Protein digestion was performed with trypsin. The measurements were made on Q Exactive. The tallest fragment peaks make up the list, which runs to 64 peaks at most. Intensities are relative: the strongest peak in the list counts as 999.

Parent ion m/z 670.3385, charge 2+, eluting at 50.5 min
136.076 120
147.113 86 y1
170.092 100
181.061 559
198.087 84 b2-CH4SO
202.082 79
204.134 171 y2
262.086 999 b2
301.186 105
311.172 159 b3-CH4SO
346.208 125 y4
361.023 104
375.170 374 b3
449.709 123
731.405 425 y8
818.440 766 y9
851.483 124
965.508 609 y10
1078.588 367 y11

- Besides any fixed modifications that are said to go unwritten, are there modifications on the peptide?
  Yes, it carries oxidation on M2.

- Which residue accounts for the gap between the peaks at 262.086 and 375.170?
  Between the peaks lies a gap of 113.084, matching leucine or isoleucine (L/I), for which the residue mass is 113.084.

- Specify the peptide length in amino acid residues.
  Residues: 13.

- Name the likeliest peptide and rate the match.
  #1 NM[Oxidation]LFSGTNIAAGK | very high, 99%

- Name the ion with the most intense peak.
  The identity of the m/z 262.086 peak is b2: the first 2 residues (NM), charge 1+.

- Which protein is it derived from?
  Sarcoplasmic/endoplasmic reticulum calcium ATPase 1 (Atp2a1, Q8R429), residues 206 to 218; the same sequence is also encoded elsewhere (other genes: 1).

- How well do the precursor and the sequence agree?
  Theoretical m/z = 670.3374, thus error = +1.7 ppm.